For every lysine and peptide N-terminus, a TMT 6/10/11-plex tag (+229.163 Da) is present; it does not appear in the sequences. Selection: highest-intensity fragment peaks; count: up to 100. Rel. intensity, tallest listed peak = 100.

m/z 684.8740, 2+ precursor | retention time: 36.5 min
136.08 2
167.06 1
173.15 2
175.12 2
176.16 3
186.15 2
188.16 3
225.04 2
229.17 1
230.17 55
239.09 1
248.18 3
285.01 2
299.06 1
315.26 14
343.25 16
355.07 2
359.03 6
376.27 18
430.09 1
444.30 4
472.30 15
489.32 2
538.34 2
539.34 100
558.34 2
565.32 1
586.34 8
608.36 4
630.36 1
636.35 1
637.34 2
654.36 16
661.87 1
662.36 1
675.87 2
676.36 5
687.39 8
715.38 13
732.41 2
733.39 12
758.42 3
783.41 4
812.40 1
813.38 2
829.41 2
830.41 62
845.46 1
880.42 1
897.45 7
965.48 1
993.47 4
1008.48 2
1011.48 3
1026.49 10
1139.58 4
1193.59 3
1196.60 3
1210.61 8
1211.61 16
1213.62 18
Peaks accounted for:
- 376.27: y1 +K
- 539.34: y2 +Y
- 654.36: y3 +D
- 783.41: y4 +E
- 897.45: y5 +N
- 1026.49: y6 +E
- 343.25: b1 +I
- 472.30: b2 +E
- 586.34: b3 +N
- 715.38: b4 +E
- 830.41: b5 +D
- 993.47: b6 +Y
- 636.35: y3-H2O
- 637.34: y3-NH3
- 880.42: y5-NH3
- 1008.48: y6-H2O
- 812.40: b5-H2O
- 813.38: b5-NH3
- 315.26: a1
- 444.30: a2
- 558.34: a3
- 687.39: a4
- 965.48: a6
- 675.87: p-H2O^2+
- 676.36: p-NH3^2+
- 136.08: imm Y
- 230.17: tag ion
Plausible peptides:
1) IENEDYK (prob. 99%)
Modified residues: only the fixed ones; Chemical formula: C55[13C]8H99N11[15N]2O20; Error: -0.3 ppm; Backbone bonds with an ion: 6 of 6; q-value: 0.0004; Stretches of unproven order: none

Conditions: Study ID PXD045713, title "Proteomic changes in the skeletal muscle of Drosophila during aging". Sample species: Drosophila melanogaster. Recorded for this sample: run type: fraction series; strain: w1118; material: thorax (skeletal muscle), male; mixed conditions: age 1 week and 8 weeks; fraction: 2. Digestion of the proteins employed trypsin. Acquired on Orbitrap Fusion with HCD.